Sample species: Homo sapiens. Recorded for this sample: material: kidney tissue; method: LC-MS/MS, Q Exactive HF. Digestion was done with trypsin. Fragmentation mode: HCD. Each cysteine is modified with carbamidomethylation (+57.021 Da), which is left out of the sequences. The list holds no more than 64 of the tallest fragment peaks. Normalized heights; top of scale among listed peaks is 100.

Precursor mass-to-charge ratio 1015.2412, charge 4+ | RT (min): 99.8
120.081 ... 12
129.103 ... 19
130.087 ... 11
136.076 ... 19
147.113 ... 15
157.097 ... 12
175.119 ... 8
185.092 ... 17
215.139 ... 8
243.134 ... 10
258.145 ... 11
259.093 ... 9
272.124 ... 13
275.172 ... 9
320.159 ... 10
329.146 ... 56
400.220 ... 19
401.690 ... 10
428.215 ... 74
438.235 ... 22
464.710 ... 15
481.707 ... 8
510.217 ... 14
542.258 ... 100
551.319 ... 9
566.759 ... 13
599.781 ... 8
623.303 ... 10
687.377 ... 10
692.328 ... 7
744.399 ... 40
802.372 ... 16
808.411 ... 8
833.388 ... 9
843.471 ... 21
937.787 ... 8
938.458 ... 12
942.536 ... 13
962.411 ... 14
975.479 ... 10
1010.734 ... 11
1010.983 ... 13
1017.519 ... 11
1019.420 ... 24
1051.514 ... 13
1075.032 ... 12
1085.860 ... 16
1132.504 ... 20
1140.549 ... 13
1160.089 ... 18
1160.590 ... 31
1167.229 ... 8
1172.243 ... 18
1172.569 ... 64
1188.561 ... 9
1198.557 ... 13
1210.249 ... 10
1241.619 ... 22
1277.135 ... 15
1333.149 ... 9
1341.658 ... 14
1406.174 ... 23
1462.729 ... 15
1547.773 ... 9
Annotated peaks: Imm-F 120.081, y1-H2O 129.103, y1-NH3 130.087, Imm-Y 136.076, y1 147.113, y2-NH3 258.145, y2 275.172, y3 438.235, y4 551.319, y23+++ 937.787, y24+++ 975.479, p-H2O++++ 1010.734, p-NH3++++ 1010.983, y16++ 1017.519, y8 1051.514, y17++ 1075.032, y19++ 1160.089, y19++ 13C 1160.590, y29+++ 1172.243, y29+++ 13C 1172.569, y9 1188.561, y30+++ 1210.249, y20++ 1241.619, y21++ 1277.135, y22-NH3++ 1333.149, y22++ 1341.658, y23++ 1406.174, y24++ 1462.729, y26++ 1547.773
Proposed peptides:
* [Acetyl]-SGSGVNPYCGLIEEAYGLDKIEFLQSHENQEIYQK (prob. 90%)
PTMs: acetylation on the N-terminus
Formula: C179H269N45O61S
Protein match: Importin subunit alpha-7 (KPNA6, O60684)
Taxon: Homo sapiens
Measured neutral mass: 4056.936 Da
Order not shown by the fragments: S1-V5, P7-C9, G10-L11, G17-L18, K20-S26, E28-E31